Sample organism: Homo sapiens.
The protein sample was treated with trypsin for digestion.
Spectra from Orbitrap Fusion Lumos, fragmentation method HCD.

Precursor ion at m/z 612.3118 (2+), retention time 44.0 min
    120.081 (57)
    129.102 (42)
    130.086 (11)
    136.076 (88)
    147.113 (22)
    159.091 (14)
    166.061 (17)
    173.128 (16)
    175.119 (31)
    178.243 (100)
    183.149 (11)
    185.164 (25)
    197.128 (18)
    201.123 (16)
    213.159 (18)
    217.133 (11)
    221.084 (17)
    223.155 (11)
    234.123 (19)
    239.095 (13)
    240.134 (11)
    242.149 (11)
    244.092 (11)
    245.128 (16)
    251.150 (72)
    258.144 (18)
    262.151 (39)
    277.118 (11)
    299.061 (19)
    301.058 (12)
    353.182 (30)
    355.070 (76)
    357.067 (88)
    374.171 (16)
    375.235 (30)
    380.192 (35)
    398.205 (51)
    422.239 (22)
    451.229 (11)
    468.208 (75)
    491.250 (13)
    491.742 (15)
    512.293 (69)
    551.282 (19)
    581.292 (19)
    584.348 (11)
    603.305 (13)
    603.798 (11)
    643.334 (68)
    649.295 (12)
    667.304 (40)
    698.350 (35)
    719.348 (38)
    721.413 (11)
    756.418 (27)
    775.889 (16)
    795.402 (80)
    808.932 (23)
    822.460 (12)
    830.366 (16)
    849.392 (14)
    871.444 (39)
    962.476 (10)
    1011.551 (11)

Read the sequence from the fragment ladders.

The precursor, m/z 612.3118 with charge state 2+, has neutral mass 1222.609 Da.

For the y series, read from the C-terminus and start from water plus a proton (19.018):
y1 175.119: +156.101 = R
y2 262.151: +87.032 = S
y3 375.235: +113.084 = L/I
y4 512.293: +137.058 = H
y5 643.334: +131.041 = M
y6 756.418: +113.084 = L/I
y7 871.444: +115.026 = D
Subtracting the last y ion from MH+: 352.17 = a gap (residues unknown)

b series (read from the N-terminus; start 1.007, a proton):
b ion 353.182: +352.175 = a gap (residues unknown)
b ion 468.208: +115.026 = D
b ion 581.292: +113.084 = L/I
b ion 849.392: +268.100 = possibly H + M
b ion 962.476: +113.084 = L/I
(MH+ - H2O) less the final b ion: 243.13 = possibly D + K, or R + S

Result: [352.175]DLMHLSR, incomplete where a mass is shown. Each L may be isoleucine.

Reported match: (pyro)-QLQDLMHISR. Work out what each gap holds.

352.175 = (pyro)-QLQ (calculated 352.175)
The peptide's calculated mass is 1222.613 Da.

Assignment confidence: very high, 99%
Fragment assignments:
175.119 y1
197.128 a2
262.151 y2
353.182 b3
375.235 y3
468.208 b4
491.250 y8-H2O^2+
491.742 y8-NH3^2+
512.293 y4
581.292 b5
603.305 prec-H2O^2+
603.798 prec-NH3^2+
643.334 y5
756.418 y6
849.392 b7
871.444 y7
962.476 b8